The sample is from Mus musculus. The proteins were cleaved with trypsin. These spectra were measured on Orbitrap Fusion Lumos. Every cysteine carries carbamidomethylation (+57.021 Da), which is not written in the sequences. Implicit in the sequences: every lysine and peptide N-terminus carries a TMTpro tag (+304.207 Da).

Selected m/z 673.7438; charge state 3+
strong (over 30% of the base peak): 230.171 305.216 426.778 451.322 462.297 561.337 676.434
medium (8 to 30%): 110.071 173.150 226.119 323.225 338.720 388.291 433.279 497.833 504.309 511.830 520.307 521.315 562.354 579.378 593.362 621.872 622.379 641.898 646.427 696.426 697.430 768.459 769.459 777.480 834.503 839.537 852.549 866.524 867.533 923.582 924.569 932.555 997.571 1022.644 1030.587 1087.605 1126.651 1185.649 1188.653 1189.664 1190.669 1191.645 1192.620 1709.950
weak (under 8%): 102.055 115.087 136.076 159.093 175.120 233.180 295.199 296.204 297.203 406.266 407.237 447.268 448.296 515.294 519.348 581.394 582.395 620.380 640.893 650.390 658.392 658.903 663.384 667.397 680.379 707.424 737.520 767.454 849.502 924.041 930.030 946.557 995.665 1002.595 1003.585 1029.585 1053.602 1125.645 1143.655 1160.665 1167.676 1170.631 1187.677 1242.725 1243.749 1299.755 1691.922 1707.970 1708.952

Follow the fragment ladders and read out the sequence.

Precursor at m/z 673.7438 and 3+, hence neutral mass 2018.210 Da.

y ladder (C-terminus first), start = water + proton (19.018):
y1 451.322: +432.304 = K(+304.21)
y2 579.378: +128.056 = Q
y3 676.434: +97.056 = P
y4 777.480: +101.046 = T
y5 834.503: +57.023 = G
y6 997.571: +163.068 = Y
y8 1167.676: +170.105 = possibly A + V, or G + L/I
Spacing between the final y ion and MH+: 851.54 = possibly D + K(+304.21), after taking off the terminal +304.21

The b series goes from the N-terminus, and its starting value is a proton (1.007):
b1 737.520: +736.513 = K(+304.21) with the terminal +304.21
b2 852.549: +115.029 = D
b3 923.582: +71.033 = A
b4 1022.644: +99.062 = V
b6 1242.725: +220.081 = possibly G + Y

Record: peptide KDAVYGTPQK, matched; mass 2018.198 Da, calculated.

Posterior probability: 0.99
Peaks accounted for: 451.322 y1 +K | 579.378 y2 +Q | 676.434 y3 +P | 338.720 y3++ | 777.480 y4 +T | 834.503 y5 +G | 997.571 y6 +Y | 1167.676 y8 +AV | 737.520 b1 +K | 852.549 b2 +D | 426.778 b2++ | 923.582 b3 +A | 462.297 b3++ | 1022.644 b4 +V | 511.830 b4++ | 593.362 b5++ +Y | 1242.725 b6 +G | 621.872 b6++ | 562.354 y2-NH3 | 663.384 b7-H2O++ | 136.076 immonium Y | 305.216 intact tag